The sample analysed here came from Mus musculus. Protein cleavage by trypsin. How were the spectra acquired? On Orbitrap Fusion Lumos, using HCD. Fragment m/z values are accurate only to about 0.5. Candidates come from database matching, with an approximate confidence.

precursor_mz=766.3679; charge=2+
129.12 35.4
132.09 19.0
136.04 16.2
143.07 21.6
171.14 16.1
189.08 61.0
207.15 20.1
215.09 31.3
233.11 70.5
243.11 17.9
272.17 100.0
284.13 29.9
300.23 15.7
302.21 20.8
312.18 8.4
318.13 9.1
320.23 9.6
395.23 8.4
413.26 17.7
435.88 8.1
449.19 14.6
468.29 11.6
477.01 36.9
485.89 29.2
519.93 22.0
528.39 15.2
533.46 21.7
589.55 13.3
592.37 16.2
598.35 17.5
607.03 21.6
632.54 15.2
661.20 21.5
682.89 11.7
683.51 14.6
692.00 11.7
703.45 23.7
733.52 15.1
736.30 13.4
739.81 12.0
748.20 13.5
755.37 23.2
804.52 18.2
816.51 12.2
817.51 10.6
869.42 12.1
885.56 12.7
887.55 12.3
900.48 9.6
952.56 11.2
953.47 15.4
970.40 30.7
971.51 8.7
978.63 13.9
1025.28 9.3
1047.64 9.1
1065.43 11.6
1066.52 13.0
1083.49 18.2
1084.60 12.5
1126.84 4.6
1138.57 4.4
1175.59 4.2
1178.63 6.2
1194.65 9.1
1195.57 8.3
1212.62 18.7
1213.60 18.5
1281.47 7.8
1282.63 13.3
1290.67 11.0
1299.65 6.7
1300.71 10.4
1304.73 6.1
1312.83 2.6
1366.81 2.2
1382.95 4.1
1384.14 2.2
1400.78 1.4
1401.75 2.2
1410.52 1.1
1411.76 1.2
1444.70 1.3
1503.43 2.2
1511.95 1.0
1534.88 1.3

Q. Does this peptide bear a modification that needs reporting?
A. None to report.

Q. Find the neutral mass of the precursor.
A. Mass (neutral) 1530.721 Da, computed as (m/z − 1.00728) × 2.

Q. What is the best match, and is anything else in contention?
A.
- SFKDNYNTLESTL (confidence 99%)

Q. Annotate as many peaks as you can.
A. y1 at 132.09; imm(Y) at 136.04; a2 at 207.15; y2-H2O at 215.09; y2 at 233.11; y3 at 320.23; y4 at 449.19; b8²⁺ at 485.89; b5 at 592.37; b6 at 755.37; b7 at 869.42; b8-NH3 at 953.47; b8 at 970.40; b8 iso1 at 971.51; b9-H2O at 1065.43; b9-NH3 at 1066.52; b9 at 1083.49; b9 iso1 at 1084.60; b10 at 1212.62; b11-H2O at 1281.47; b11-NH3 at 1282.63; b11 at 1299.65; y12 at 1444.70

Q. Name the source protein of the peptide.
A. Protein C1orf43 homolog (Q8R092), residues 241 to 253 (not unique: other genes encoding it, 2).

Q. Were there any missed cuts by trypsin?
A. Total missed: 1 (after K3).

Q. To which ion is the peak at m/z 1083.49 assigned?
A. Peak at m/z 1083.49, assigned b9: the first 9 residues (SFKDNYNTL), charge 1+.

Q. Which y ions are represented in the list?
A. y1, y2, y3, y4 and y12.